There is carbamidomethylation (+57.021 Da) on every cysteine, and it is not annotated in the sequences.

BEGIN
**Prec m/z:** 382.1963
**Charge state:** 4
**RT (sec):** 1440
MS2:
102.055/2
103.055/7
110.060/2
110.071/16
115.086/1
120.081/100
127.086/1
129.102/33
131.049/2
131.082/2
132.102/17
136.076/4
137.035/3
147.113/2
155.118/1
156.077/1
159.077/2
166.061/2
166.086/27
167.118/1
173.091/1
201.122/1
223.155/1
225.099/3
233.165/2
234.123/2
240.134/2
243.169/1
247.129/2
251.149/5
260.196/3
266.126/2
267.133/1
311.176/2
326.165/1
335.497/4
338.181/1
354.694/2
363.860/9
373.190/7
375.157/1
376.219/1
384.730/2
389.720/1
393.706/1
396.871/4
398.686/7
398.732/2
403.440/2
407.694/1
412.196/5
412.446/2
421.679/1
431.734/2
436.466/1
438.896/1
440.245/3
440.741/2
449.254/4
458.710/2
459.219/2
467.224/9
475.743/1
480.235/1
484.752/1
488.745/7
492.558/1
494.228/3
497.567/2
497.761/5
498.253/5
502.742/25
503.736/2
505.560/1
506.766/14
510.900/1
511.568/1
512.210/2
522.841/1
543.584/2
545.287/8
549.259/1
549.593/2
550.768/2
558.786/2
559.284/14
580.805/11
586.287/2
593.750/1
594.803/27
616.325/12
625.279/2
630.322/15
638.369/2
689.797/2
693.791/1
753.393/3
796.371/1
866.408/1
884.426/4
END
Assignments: 110.07 imm H; 120.08 imm F; 166.09 y1; 173.09 int(AT); 225.10 b2; 267.13 y2; 335.50 b9³⁺; 373.19 b10³⁺; 396.87 b11³⁺; 458.71 b8-NH3²⁺; 467.22 b8²⁺; 494.23 b9-NH3²⁺; 502.74 b9²⁺; 550.77 b10-NH3²⁺; 559.28 b10²⁺; 586.29 b11-NH3²⁺; 594.80 b11²⁺; 630.32 b12²⁺
Likeliest peptide: SHGRSRDHAIAATF
Confidence: 0.99
Could also be: none
PTMs: none
Chemical formula: C64H100N24O20
Error: +1.0 ppm
Bonds covered: 7 of 13
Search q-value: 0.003
Observed mass: 1524.756 Da
Residues whose order the peaks leave open: S1-H2, G3-H8

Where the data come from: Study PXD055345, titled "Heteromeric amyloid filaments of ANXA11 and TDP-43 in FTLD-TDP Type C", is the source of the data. Sample species: Homo sapiens. The sample: material: prefrontal cortex, sarkosyl-insoluble filament extract; clinical group: FTLD-TDP type C; extract: sarkosyl-insoluble, chymotrypsin digest; fraction: 2. The digesting enzyme was chymotrypsin. MS/MS on Q Exactive Plus, fragmentation by HCD.